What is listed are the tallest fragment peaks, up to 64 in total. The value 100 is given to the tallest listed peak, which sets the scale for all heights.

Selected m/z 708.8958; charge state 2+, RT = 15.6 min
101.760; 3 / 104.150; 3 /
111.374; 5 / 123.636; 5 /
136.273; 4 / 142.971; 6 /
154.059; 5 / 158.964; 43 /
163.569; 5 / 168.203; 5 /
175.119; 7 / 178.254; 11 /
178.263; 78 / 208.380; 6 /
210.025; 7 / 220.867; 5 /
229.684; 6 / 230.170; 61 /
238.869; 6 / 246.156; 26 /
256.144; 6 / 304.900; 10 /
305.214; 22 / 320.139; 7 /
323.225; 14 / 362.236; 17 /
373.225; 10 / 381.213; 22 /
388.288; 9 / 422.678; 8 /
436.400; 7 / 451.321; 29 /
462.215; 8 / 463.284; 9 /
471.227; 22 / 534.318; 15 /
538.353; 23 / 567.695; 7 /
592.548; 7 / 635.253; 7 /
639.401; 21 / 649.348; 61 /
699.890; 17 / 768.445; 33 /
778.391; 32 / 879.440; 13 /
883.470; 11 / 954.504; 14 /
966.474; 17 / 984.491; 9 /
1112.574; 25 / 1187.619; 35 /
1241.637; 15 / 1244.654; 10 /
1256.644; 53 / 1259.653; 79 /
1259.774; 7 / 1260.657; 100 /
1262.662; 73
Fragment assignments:
* 451.321 = y1 +K(+304.21)
* 538.353 = y2 +S
* 639.401 = y3 +T
* 768.445 = y4 +E
* 883.470 = y5 +D
* 954.504 = y6 +A
* 362.236 = b1 +(+304.21)-G
* 463.284 = b2 +T
* 534.318 = b3 +A
* 649.348 = b4 +D
* 778.391 = b5 +E
* 879.440 = b6 +T
* 966.474 = b7 +S
* 699.890 = precursor-H2O++
* 305.214 = tag ion
Peptide: (+304.21)-GTADETSK(+304.21)
Certainty: very high, 99%
Chemical formula: C47[13C]14H103N11[15N]4O22
Theoretical neutral mass: 1415.7753 Da
Intensity explained: 28%
Bond coverage: 7 of 7
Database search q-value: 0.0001
Order taken from the database: none

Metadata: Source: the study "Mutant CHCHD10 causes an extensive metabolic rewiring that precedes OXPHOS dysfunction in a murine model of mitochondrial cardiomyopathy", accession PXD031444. Sample origin: Mus musculus. Sample conditions: material: heart. Protease for the digest: trypsin. Fragment spectra were generated by HCD and measured on Orbitrap Fusion Lumos.